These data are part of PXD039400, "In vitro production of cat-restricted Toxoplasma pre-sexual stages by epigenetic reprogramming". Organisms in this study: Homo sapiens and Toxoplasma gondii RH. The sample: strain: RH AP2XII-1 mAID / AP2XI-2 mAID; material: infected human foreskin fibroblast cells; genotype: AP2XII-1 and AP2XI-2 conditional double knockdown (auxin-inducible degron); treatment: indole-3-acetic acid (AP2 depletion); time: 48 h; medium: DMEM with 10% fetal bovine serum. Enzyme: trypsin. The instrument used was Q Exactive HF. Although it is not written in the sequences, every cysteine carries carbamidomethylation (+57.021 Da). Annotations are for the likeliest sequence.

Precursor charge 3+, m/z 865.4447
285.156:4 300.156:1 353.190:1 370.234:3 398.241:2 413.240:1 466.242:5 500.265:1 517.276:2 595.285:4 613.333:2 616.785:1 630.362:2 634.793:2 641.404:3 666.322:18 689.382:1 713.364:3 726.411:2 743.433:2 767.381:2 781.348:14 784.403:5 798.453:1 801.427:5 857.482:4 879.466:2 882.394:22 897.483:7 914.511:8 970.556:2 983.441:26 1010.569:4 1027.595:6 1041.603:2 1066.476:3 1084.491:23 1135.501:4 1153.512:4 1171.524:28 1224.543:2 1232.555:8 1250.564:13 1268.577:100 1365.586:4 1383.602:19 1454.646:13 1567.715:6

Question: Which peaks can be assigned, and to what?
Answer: 285.16: b3 | 300.16: internal LAD | 398.24: b4 | 413.24: internal LLAD | 466.24: y3 | 595.29: y4 | 634.79: y11 2+ | 666.32: y5 | 713.36: b7-NH3 | 781.35: y6 | 784.40: b8-NH3 | 801.43: b8 | 882.39: y7 | 897.48: b9-NH3 | 914.51: b9 | 983.44: y8 | 1010.57: b10-NH3 | 1027.60: b10 | 1066.48: y9-H2O | 1084.49: y9 | 1153.51: y10-H2O | 1171.52: y10 | 1250.56: y11-H2O | 1268.58: y11 | 1365.59: y12-H2O | 1383.60: y12 | 1454.65: y13 | 1567.72: y14

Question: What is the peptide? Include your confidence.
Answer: GLNIFNAALLLADPSTTTDAEYQR
Confidence in the match: high, 99%
Also possible: none close

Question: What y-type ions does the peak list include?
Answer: y3, y4, y5, y6, y7, y8, y9, y10, y11, y12, y13 and y14.